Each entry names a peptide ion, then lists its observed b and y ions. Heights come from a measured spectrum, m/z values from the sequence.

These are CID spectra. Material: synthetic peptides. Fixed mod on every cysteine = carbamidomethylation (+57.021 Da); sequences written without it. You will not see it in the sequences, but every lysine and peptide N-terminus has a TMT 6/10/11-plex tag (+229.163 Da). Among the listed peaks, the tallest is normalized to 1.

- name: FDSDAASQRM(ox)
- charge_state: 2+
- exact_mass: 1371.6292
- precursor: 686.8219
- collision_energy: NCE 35
| 1207.59 | 0.02 | b9
| 1051.49 | 0.08 | b8
| 996.41 | 0.06 | y9
| 923.43 | 0.08 | b7
| 881.38 | 0.32 | y8
| 836.40 | 0.22 | b6
| 794.35 | 0.03 | y7
| 765.36 | 0.12 | b5
| 694.32 | 1.00 | b4
| 679.32 | 0.43 | y6
| 608.28 | 0.04 | y5
| 604.30 | 0.57 | b9^2
| 579.30 | 0.07 | b3
| 537.24 | 0.04 | y4
| 492.27 | 0.68 | b2
| 450.21 | 0.01 | y3
| 377.24 | 0.08 | b1

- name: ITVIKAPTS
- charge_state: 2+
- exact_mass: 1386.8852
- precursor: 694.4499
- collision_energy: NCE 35
| 1084.75 | 0.12 | b6
| 1045.65 | 0.74 | y8
| 1013.71 | 0.08 | b5
| 944.60 | 0.22 | y7
| 845.53 | 0.46 | y6
| 732.45 | 0.31 | y5
| 656.45 | 0.57 | b4
| 641.93 | 0.67 | b8^2
| 591.40 | 0.09 | b7^2
| 543.37 | 0.85 | b3
| 542.88 | 1.00 | b6^2
| 523.33 | 0.02 | y8^2
| 507.36 | 0.93 | b5^2
| 472.80 | 0.06 | y7^2
| 444.30 | 0.17 | b2
| 375.19 | 0.02 | y4
| 343.25 | 0.37 | b1
| 304.15 | 0.03 | y3

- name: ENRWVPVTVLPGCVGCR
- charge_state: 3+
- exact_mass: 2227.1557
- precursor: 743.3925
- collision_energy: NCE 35
| 1423.83 | 0.06 | b10
| 1314.67 | 0.06 | y12
| 1310.74 | 0.04 | b9
| 1211.67 | 0.03 | b8
| 1118.54 | 0.07 | y10
| 1110.63 | 0.03 | b7
| 1027.53 | 0.05 | b16^2
| 1017.50 | 0.06 | y9
| 947.51 | 0.03 | b15^2
| 935.48 | 0.10 | y16^2
| 919.00 | 0.09 | b14^2
| 918.43 | 0.18 | y8
| 914.50 | 0.11 | b5
| 878.46 | 0.02 | y15^2
| 869.47 | 0.07 | b13^2
| 815.44 | 0.03 | b4
| 805.34 | 1.00 | y7
| 800.41 | 0.01 | y14^2
| 789.45 | 0.02 | b12^2
| 760.94 | 0.01 | b11^2
| 712.42 | 0.48 | b10^2
| 708.29 | 0.13 | y6
| 707.37 | 0.06 | y13^2
| 657.84 | 0.04 | y12^2
| 655.87 | 0.42 | b9^2
| 651.27 | 0.05 | y5
| 629.36 | 0.03 | b3
| 606.34 | 0.25 | b8^2
| 555.82 | 0.12 | b7^2
| 506.28 | 0.07 | b6^2
| 491.24 | 0.04 | y4
| 473.26 | 0.02 | b2
| 459.72 | 0.03 | y8^2
| 457.76 | 0.07 | b5^2
| 408.22 | 0.03 | b4^2
| 403.18 | 0.12 | y7^2
| 392.17 | 0.03 | y3
| 359.21 | 0.03 | b1
| 315.18 | 0.06 | b3^2

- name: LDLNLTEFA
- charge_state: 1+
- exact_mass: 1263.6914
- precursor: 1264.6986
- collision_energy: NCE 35
| 1175.65 | 0.28 | b8
| 1028.58 | 1.00 | b7
| 899.54 | 0.41 | b6
| 798.49 | 0.78 | b5
| 685.41 | 0.82 | b4
| 571.37 | 0.32 | b3
| 458.28 | 0.81 | b2

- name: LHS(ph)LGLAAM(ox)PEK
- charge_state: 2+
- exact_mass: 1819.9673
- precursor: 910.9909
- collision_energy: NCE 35
| 1478.73 | 0.02 | y11
| 1445.71 | 0.03 | b11
| 1341.67 | 0.02 | y10
| 1219.61 | 0.13 | b9
| 1174.67 | 0.10 | y9
| 1072.58 | 0.07 | b8
| 1061.59 | 0.10 | y8
| 1004.56 | 0.02 | y7
| 1001.54 | 0.08 | b7
| 930.50 | 0.07 | b6
| 891.48 | 0.11 | y6
| 820.44 | 0.14 | y5
| 817.42 | 1.00 | b5
| 760.40 | 0.03 | b4
| 749.41 | 0.09 | y4
| 739.87 | 0.02 | y11^2
| 723.36 | 0.09 | b11^2
| 658.84 | 0.04 | b10^2
| 647.31 | 0.01 | b3
| 602.37 | 0.23 | y3
| 505.32 | 0.01 | y2
| 480.31 | 0.07 | b2
| 446.24 | 0.08 | y6^2
| 376.28 | 0.12 | y1
| 343.25 | 0.05 | b1

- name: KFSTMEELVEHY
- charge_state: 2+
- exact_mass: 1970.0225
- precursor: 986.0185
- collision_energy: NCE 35
| 1652.90 | 0.20 | b10
| 1523.85 | 0.17 | b9
| 1424.79 | 0.10 | b8
| 1384.61 | 0.02 | y11
| 1311.70 | 0.10 | b7
| 1237.54 | 0.04 | y10
| 1182.66 | 0.08 | b6
| 1150.51 | 0.03 | y9
| 1053.62 | 0.03 | b5
| 1049.46 | 0.03 | y8
| 922.58 | 0.15 | b4
| 918.42 | 0.04 | y7
| 895.48 | 1.00 | b11^2
| 826.95 | 0.47 | b10^2
| 821.53 | 0.06 | b3
| 789.38 | 0.06 | y6
| 762.43 | 0.32 | b9^2
| 734.50 | 0.06 | b2
| 712.90 | 0.36 | b8^2
| 692.81 | 0.16 | y11^2
| 660.34 | 0.10 | y5
| 656.35 | 0.24 | b7^2
| 619.27 | 0.07 | y10^2
| 591.83 | 0.05 | b6^2
| 587.43 | 0.10 | b1
| 575.76 | 0.02 | y9^2
| 547.25 | 0.03 | y4
| 525.23 | 0.02 | y8^2
| 448.18 | 0.04 | y3
| 395.19 | 0.01 | y6^2
| 319.14 | 0.04 | y2

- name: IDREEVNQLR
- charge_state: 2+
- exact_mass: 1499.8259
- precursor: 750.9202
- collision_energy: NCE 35
| 1326.72 | 0.43 | b9
| 1213.64 | 0.08 | b8
| 1085.58 | 0.05 | b7
| 1043.56 | 0.48 | y8
| 971.54 | 0.05 | b6
| 887.46 | 0.30 | y7
| 872.47 | 0.30 | b5
| 758.42 | 0.16 | y6
| 743.42 | 0.87 | b4
| 663.86 | 0.62 | b9^2
| 629.37 | 0.48 | y5
| 614.38 | 0.11 | b3
| 607.32 | 0.25 | b8^2
| 579.80 | 0.10 | y9^2
| 543.29 | 0.03 | b7^2
| 530.30 | 0.08 | y4
| 522.28 | 1.00 | y8^2
| 458.28 | 0.75 | b2
| 416.26 | 0.03 | y3
| 343.25 | 0.08 | b1
| 315.19 | 0.05 | y5^2
| 288.20 | 0.03 | y2

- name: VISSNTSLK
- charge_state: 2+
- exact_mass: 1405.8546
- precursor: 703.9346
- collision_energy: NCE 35
| 1078.63 | 1.00 | y8
| 1031.59 | 0.22 | b8
| 965.55 | 0.74 | y7
| 918.51 | 0.16 | b7
| 878.51 | 0.47 | y6
| 831.48 | 0.12 | b6
| 791.48 | 0.21 | y5
| 730.43 | 0.18 | b5
| 677.44 | 0.66 | y4
| 616.39 | 0.15 | b4
| 576.39 | 0.33 | y3
| 539.82 | 0.03 | y8^2
| 529.35 | 0.32 | b3
| 489.36 | 0.20 | y2
| 442.32 | 0.55 | b2
| 376.28 | 0.58 | y1
| 329.24 | 0.83 | b1

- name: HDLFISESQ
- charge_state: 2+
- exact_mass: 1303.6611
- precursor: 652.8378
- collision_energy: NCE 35
| 1158.60 | 0.26 | b8
| 1071.57 | 0.50 | b7
| 942.52 | 0.21 | b6
| 938.45 | 0.01 | y8
| 855.49 | 1.00 | b5
| 823.42 | 0.03 | y7
| 742.41 | 0.30 | b4
| 710.34 | 0.09 | y6
| 595.34 | 0.20 | b3
| 579.80 | 0.75 | b8^2
| 563.27 | 0.14 | y5
| 536.29 | 0.35 | b7^2
| 482.26 | 0.08 | b2
| 471.77 | 0.08 | b6^2
| 450.18 | 0.33 | y4
| 428.25 | 0.08 | b5^2
| 371.71 | 0.03 | b4^2
| 367.23 | 0.02 | b1
| 363.15 | 0.04 | y3
| 234.11 | 0.28 | y2

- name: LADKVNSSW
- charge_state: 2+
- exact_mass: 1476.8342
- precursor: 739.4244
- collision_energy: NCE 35
| 1135.59 | 0.11 | y8
| 1099.69 | 0.02 | b6
| 1064.56 | 0.06 | y7
| 985.64 | 0.06 | b5
| 949.53 | 0.52 | y6
| 886.58 | 0.04 | b4
| 637.38 | 0.85 | b8^2
| 593.86 | 0.56 | b7^2
| 550.35 | 0.79 | b6^2
| 532.78 | 0.02 | y7^2
| 529.32 | 1.00 | b3
| 493.20 | 0.33 | y4
| 475.27 | 0.03 | y6^2
| 443.79 | 0.24 | b4^2
| 414.29 | 0.11 | b2
| 343.25 | 0.19 | b1
| 292.13 | 0.02 | y2

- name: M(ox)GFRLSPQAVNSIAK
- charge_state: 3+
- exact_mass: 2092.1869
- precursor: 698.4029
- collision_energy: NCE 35
| 1233.66 | 0.05 | b9
| 1156.69 | 0.10 | y9
| 937.51 | 0.80 | b6
| 931.58 | 0.15 | y7
| 860.54 | 0.32 | y6
| 859.47 | 0.70 | b14^2
| 859.00 | 0.25 | y14^2
| 850.48 | 0.05 | b5
| 830.49 | 0.08 | y13^2
| 823.95 | 0.48 | b13^2
| 767.41 | 0.62 | b12^2
| 761.47 | 0.77 | y5
| 756.96 | 0.05 | y12^2
| 737.40 | 0.08 | b4
| 723.89 | 0.45 | b11^2
| 678.91 | 0.52 | y11^2
| 666.87 | 0.67 | b10^2
| 647.43 | 0.62 | y4
| 622.36 | 0.10 | y10^2
| 617.33 | 0.43 | b9^2
| 581.30 | 0.18 | b3
| 578.85 | 0.15 | y9^2
| 560.40 | 0.50 | y3
| 530.32 | 0.02 | y8^2
| 517.79 | 0.05 | b7^2
| 469.26 | 0.05 | b6^2
| 447.31 | 1.00 | y2
| 434.23 | 0.02 | b2
| 377.21 | 0.15 | b1
| 376.28 | 0.58 | y1
| 369.20 | 0.05 | b4^2

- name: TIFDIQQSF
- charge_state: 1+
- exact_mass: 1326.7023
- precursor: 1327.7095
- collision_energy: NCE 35
| 1162.63 | 0.43 | b8
| 1075.60 | 0.64 | b7
| 947.54 | 0.52 | b6
| 819.48 | 0.48 | b5
| 706.40 | 1.00 | b4
| 591.37 | 0.11 | b3
| 444.30 | 0.08 | b2